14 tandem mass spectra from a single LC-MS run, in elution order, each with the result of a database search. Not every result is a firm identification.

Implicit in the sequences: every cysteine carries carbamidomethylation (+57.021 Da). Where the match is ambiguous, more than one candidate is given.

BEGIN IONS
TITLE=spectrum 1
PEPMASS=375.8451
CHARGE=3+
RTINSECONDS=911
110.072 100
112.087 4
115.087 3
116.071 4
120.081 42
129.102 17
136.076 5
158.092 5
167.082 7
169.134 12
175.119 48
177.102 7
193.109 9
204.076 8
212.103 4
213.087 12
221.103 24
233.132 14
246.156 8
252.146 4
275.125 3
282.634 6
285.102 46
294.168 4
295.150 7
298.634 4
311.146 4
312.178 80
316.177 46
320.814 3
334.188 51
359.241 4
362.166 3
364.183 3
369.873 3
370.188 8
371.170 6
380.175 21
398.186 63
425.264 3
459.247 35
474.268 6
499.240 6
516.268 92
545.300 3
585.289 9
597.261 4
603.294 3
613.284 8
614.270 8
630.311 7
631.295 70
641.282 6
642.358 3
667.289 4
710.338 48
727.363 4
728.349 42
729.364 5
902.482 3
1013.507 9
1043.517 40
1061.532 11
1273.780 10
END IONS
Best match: none found
Observed mass: 1124.513 Da

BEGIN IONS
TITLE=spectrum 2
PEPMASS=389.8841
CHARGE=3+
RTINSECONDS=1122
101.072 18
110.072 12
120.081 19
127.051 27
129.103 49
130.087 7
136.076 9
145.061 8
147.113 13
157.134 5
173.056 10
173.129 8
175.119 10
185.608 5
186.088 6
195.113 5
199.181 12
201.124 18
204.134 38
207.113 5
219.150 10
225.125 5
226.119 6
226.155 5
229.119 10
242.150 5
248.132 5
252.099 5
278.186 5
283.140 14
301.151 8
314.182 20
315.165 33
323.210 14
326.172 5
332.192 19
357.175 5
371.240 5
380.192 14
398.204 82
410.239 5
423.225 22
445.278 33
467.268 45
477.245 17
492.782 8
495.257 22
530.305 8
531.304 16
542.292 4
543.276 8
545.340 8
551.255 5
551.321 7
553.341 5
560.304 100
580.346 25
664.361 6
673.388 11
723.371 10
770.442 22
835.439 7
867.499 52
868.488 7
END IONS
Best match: GDKPPLDLQGK
P(correct): 99%
Precursor mass error: +0.8 ppm; Share of listed intensity explained: 70%; Bonds covered: 9 of 10; Source protein: Phosphoribosyltransferase (ACA1_162000, L8GYJ4); Observed mass: 1166.630 Da
Ion assignments:
* 101.072 = imm Q
* 129.103 = y1-H2O
* 130.087 = y1-NH3
* 145.061 = a2
* 147.113 = y1
* 173.056 = b2
* 186.088 = internal QG
* 195.113 = internal PP
* 201.124 = internal LD-CO
* 204.134 = y2
* 226.155 = internal KP
* 229.119 = internal LD
* 242.150 = internal LQ
* 248.132 = b5++
* 283.140 = b3-H2O
* 301.151 = b3
* 314.182 = y3-H2O
* 315.165 = y3-NH3
* 323.210 = internal KPP
* 326.172 = internal PLD
* 332.192 = y3
* 357.175 = internal DLQ
* 380.192 = b4-H2O
* 398.204 = b4
* 423.225 = internal PPLD
* 445.278 = y4
* 477.245 = b5-H2O
* 495.257 = b5
* 542.292 = y5-H2O
* 543.276 = y5-NH3
* 560.304 = y5
* 673.388 = y6
* 723.371 = b7
* 770.442 = y7
* 867.499 = y8

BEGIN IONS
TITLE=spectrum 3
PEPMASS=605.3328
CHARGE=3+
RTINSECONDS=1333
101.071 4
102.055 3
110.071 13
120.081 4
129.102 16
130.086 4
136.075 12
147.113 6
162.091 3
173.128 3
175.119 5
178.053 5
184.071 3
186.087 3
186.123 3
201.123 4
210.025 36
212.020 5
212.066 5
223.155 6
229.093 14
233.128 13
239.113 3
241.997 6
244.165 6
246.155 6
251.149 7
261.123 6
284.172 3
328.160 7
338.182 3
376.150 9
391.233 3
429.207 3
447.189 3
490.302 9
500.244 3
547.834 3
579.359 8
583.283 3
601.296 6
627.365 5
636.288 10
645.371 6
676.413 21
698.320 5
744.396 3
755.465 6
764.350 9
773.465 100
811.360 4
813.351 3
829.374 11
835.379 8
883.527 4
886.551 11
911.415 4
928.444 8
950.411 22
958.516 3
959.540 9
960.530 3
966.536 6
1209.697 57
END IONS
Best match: NNVTGTGANVIPPPVVHK
P(correct): 99%
Precursor mass error: -4.4 ppm; Share of listed intensity explained: 43%; Bonds covered: 10 of 17; Source protein: Uncharacterized protein (ACA1_296050, L8HLH1); Observed mass: 1812.977 Da
Ion assignments:
* 110.071 = imm H
* 129.102 = y1-H2O
* 130.086 = y1-NH3
* 147.113 = y1
* 212.066 = b2-NH3
* 229.093 = b2
* 284.172 = y2
* 328.160 = b3
* 391.233 = internal PPPV
* 429.207 = b4
* 490.302 = internal PPPVV
* 579.359 = y5
* 676.413 = y6
* 773.465 = y7
* 811.360 = b9-H2O
* 829.374 = b9
* 886.551 = y8
* 911.415 = b10-NH3
* 928.444 = b10

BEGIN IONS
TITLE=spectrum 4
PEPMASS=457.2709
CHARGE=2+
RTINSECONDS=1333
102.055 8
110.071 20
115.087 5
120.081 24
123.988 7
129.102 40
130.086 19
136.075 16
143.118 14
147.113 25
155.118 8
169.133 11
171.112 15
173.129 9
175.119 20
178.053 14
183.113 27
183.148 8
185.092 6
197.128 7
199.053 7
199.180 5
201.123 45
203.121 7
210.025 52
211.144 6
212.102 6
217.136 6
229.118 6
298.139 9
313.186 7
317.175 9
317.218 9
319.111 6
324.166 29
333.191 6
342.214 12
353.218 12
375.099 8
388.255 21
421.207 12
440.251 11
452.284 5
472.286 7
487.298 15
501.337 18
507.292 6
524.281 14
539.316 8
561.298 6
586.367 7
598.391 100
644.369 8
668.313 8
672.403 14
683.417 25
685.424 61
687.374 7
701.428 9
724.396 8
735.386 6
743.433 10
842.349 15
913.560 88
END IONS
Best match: EVSPLAAVK
P(correct): 98%
Precursor mass error: -0.9 ppm; Share of listed intensity explained: 36%; Bonds covered: 6 of 8; Source protein: E1 ubiquitin-activating enzyme (ACA1_261410, L8GHQ6); Observed mass: 912.527 Da
Ion assignments:
* 102.055 = a1
* 129.102 = y1-H2O
* 130.086 = y1-NH3
* 147.113 = y1
* 201.123 = a2
* 229.118 = b2
* 298.139 = b3-H2O
* 317.218 = y3
* 353.218 = internal PLAA
* 388.255 = y4
* 452.284 = internal PLAAV
* 501.337 = y5
* 598.391 = y6
* 685.424 = y7

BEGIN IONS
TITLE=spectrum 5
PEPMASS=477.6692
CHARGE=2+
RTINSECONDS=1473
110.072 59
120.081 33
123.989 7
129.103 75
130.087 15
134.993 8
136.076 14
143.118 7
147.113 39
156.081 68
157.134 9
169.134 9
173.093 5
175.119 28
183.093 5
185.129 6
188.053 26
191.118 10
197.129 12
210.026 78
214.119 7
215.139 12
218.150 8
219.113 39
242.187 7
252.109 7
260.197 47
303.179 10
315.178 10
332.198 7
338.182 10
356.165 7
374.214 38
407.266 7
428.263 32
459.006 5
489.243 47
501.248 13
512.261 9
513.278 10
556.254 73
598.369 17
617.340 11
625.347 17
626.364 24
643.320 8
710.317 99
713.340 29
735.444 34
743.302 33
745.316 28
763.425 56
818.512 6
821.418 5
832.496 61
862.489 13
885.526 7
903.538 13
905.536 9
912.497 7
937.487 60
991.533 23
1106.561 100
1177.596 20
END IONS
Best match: unassigned
Observed mass: 953.324 Da

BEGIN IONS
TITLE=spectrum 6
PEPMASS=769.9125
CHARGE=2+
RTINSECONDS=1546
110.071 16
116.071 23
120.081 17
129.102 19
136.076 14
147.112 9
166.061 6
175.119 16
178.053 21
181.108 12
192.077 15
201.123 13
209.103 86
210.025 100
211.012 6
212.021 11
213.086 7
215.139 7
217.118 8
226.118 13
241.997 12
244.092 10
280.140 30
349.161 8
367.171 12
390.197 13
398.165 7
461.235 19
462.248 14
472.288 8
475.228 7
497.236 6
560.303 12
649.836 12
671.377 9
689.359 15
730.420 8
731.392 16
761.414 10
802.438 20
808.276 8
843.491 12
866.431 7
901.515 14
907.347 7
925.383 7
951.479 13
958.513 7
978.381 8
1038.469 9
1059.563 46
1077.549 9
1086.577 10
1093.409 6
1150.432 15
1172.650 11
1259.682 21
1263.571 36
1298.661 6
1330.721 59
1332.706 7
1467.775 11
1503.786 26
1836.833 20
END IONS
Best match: AHASITDLGLVAGADK
P(correct): 99%
Precursor mass error: +0.3 ppm; Share of listed intensity explained: 44%; Bonds covered: 12 of 15; Source protein: CBS domain containing protein (ACA1_325450, L8HB64); Observed mass: 1537.810 Da
Ion assignments:
* 110.071 = imm H
* 129.102 = y1-H2O
* 147.112 = y1
* 181.108 = a2
* 201.123 = internal SI
* 209.103 = b2
* 215.139 = internal IT
* 244.092 = internal GAD
* 280.140 = b3
* 349.161 = b4-H2O
* 367.171 = b4
* 390.197 = y4
* 461.235 = y5
* 462.248 = b5-H2O
* 560.303 = y6
* 843.491 = y9
* 866.431 = b9
* 958.513 = y10
* 1059.563 = y11
* 1172.650 = y12
* 1259.682 = y13
* 1330.721 = y14
* 1467.775 = y15

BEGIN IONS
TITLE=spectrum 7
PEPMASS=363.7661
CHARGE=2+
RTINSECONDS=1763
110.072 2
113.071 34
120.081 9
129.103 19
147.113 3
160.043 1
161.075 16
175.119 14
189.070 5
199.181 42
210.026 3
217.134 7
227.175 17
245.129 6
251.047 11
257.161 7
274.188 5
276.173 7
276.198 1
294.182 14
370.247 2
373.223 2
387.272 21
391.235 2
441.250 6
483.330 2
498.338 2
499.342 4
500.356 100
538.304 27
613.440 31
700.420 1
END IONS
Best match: none found
Observed mass: 725.518 Da

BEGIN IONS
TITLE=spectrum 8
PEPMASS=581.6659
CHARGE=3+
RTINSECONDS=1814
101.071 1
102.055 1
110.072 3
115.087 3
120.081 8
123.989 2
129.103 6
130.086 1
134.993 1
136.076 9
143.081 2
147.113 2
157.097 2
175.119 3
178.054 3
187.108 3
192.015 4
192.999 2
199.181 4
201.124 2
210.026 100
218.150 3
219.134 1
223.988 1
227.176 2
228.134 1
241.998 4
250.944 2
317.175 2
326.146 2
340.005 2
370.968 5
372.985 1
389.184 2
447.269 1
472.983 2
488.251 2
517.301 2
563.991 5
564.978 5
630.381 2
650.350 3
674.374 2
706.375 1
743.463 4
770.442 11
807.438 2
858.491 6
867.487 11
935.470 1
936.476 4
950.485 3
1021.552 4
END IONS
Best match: NPHILTLSPPLNIDAK
P(correct): 75%
Observed mass: 1741.976 Da
Ion assignments:
* 110.072 = imm H
* 129.103 = y1-H2O
* 130.086 = y1-NH3
* 147.113 = y1
* 201.124 = y2-NH3
* 218.150 = y2
* 770.442 = y7
* 858.491 = b8-H2O
* 867.487 = y8

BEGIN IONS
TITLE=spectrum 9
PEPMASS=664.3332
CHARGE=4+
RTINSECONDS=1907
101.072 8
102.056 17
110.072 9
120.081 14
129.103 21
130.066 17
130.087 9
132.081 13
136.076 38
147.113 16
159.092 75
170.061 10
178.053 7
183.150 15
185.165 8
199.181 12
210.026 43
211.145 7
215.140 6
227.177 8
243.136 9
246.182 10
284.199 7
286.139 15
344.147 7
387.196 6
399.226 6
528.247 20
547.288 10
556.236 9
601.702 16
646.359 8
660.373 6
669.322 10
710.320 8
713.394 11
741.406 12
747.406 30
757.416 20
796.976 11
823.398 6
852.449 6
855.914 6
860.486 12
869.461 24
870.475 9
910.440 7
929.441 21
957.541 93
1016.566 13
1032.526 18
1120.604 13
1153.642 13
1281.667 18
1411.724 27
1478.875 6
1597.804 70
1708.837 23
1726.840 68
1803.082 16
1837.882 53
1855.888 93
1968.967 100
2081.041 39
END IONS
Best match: WTDGLLLEEWEEHSKQNEAIVK
P(correct): 90%
Precursor mass error: +0.5 ppm; Share of listed intensity explained: 53%; Bonds covered: 9 of 21; Source protein: 26S proteasome regulatory complex subunit RPN11, putative (ACA1_073080, L8HDT5); Observed mass: 2653.304 Da
Ion assignments:
* 101.072 = imm Q
* 102.056 = imm E
* 110.072 = imm H
* 129.103 = y1-H2O
* 130.087 = y1-NH3
* 147.113 = y1
* 159.092 = imm W
* 199.181 = internal LL-CO
* 215.140 = internal LE-CO
* 227.177 = internal LL
* 243.136 = internal LE
* 246.182 = y2
* 284.199 = internal GLL
* 286.139 = internal DGL
* 399.226 = internal DGLL
* 1016.566 = y9
* 1032.526 = y17-H2O++
* 1153.642 = y10
* 1411.724 = y12
* 1597.804 = y13
* 1708.837 = y14-H2O
* 1726.840 = y14
* 1837.882 = y15-H2O
* 1855.888 = y15
* 1968.967 = y16

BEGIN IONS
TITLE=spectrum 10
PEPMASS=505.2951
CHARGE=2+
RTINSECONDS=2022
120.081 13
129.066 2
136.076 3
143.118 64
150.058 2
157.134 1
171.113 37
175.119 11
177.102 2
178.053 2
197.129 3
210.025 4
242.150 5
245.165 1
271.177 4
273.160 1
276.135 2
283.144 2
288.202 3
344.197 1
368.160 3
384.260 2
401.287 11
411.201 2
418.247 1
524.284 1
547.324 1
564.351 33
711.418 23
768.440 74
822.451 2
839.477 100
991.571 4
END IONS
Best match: unknown
Observed mass: 1008.576 Da

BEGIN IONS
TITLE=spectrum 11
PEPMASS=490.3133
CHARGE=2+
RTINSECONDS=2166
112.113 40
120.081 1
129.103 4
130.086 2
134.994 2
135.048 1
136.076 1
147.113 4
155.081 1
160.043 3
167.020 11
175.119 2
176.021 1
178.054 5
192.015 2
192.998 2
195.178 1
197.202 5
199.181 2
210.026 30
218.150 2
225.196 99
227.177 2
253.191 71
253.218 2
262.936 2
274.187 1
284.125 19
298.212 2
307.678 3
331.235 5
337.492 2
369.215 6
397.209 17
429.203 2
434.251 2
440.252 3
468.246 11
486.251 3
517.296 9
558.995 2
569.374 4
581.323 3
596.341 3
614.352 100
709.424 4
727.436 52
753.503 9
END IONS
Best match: no reliable match
Observed mass: 978.612 Da

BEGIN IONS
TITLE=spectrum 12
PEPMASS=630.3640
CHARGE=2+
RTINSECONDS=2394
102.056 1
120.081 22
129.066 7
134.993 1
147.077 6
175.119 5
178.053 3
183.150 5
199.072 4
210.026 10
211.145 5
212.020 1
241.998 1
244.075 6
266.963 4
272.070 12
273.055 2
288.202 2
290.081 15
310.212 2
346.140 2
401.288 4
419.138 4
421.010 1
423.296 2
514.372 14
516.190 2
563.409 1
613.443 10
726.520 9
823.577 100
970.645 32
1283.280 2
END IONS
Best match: ECFPLVILLR
P(correct): 99%
Precursor mass error: +2.1 ppm; Share of listed intensity explained: 82%; Bonds covered: 8 of 9; Source protein: 40S ribosomal protein S4 (ACA1_097000, L8GJ32); Observed mass: 1258.713 Da
Ion assignments:
* 102.056 = a1
* 120.081 = imm F
* 175.119 = y1
* 183.150 = internal PL-CO
* 211.145 = internal PL
* 272.070 = b2-H2O
* 288.202 = y2
* 290.081 = b2
* 310.212 = internal PLV
* 401.288 = y3
* 419.138 = b3-H2O
* 423.296 = internal PLVI
* 514.372 = y4
* 516.190 = b4-H2O
* 613.443 = y5
* 726.520 = y6
* 823.577 = y7
* 970.645 = y8

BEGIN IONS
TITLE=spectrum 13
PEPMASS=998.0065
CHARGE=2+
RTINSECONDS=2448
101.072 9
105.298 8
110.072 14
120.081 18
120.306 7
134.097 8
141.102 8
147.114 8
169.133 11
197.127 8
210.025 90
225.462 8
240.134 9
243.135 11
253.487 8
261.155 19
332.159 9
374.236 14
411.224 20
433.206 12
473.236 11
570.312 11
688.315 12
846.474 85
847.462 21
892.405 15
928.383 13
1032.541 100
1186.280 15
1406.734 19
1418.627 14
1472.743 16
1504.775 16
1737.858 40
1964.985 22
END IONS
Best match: ASVPSFTCIWPFEVINK
P(correct): 90%
Precursor mass error: +0.6 ppm; Share of listed intensity explained: 51%; Bonds covered: 7 of 16; Source protein: Carbohydrate binding domain cbm49 protein (ACA1_157520, L8HA05); Observed mass: 1993.998 Da
Ion assignments:
* 120.081 = imm F
* 147.114 = y1
* 169.133 = internal VP-CO
* 197.127 = internal VP
* 240.134 = b3-H2O
* 261.155 = y2
* 332.159 = internal PSF
* 374.236 = y3
* 433.206 = internal PSFT
* 473.236 = internal PFEV
* 846.474 = y7
* 1032.541 = y8
* 1406.734 = y11
* 1737.858 = y14

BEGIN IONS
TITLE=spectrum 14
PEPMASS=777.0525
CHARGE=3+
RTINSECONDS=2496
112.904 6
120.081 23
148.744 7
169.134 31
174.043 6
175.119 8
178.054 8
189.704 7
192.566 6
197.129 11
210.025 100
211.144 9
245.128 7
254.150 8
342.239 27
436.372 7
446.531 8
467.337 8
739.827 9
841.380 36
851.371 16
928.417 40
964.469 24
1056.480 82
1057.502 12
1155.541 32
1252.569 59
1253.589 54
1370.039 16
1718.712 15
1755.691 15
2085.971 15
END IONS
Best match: LAMQEFMILPVGASSFTEAMR
P(correct): 90%
Precursor mass error: +1.7 ppm; Share of listed intensity explained: 38%; Bonds covered: 7 of 20; Source protein: phosphopyruvate hydratase (ACA1_275720, L8GRZ9); Observed mass: 2328.136 Da
Ion assignments:
* 120.081 = imm F
* 175.119 = y1
* 254.150 = internal PVG
* 841.380 = y7
* 851.371 = b7
* 928.417 = y8
* 964.469 = b8
* 1056.480 = y10
* 1155.541 = y11

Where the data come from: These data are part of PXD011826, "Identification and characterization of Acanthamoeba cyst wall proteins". Sampled organism(s): Acanthamoeba castellanii str. Neff. Sample details: strain: Neff; material: purified mature cyst walls. Peptides were produced with trypsin as the protease.